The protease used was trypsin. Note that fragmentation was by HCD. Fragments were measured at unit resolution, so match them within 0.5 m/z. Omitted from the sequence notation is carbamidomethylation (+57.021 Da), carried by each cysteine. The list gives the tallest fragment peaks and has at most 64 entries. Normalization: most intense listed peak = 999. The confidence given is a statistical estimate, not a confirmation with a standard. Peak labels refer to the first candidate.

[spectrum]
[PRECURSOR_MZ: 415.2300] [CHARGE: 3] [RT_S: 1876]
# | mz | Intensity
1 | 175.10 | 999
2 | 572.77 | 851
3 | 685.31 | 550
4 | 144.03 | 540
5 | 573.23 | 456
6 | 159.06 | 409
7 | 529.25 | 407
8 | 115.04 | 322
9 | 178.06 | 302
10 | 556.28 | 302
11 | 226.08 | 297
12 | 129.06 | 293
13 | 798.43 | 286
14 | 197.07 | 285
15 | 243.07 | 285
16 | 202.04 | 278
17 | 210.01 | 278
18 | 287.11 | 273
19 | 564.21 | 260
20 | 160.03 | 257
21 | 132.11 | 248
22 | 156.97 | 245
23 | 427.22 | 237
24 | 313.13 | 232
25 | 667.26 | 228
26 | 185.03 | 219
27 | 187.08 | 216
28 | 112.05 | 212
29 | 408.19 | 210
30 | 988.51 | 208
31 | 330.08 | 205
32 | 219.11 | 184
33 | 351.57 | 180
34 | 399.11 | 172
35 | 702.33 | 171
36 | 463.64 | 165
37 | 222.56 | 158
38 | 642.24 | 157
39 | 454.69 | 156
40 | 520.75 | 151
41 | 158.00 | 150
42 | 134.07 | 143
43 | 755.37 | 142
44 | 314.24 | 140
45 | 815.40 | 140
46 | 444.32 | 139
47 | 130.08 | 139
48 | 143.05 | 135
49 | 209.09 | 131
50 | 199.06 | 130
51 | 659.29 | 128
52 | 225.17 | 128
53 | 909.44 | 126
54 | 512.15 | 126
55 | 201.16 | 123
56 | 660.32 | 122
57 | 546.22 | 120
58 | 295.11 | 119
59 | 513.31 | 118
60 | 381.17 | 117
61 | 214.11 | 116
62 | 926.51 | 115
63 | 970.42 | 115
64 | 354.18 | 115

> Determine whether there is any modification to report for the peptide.
No, none.

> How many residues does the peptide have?
Number of residues: 10.

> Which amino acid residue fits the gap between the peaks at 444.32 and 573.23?
The separation is 128.91, consistent with glutamate (E) at residue mass 129.04.

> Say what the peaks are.
y1 = 175.10, y3 = 444.32, y4 = 573.23, y5 = 702.33, y6 = 815.40, y6++ = 408.19, y8++ = 529.25, y9++ = 572.77, b2 = 187.08, y2-H2O = 313.13, y4-NH3 = 556.28, a2 = 159.06

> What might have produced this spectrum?
VSNQLEELRR, probability 99%

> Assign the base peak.
That peak, m/z 175.10, is y1: the last residue (R), charge 1+.

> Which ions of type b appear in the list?
b2.

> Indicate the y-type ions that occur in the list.
y1, y3, y4, y5, y6, y8 and y9.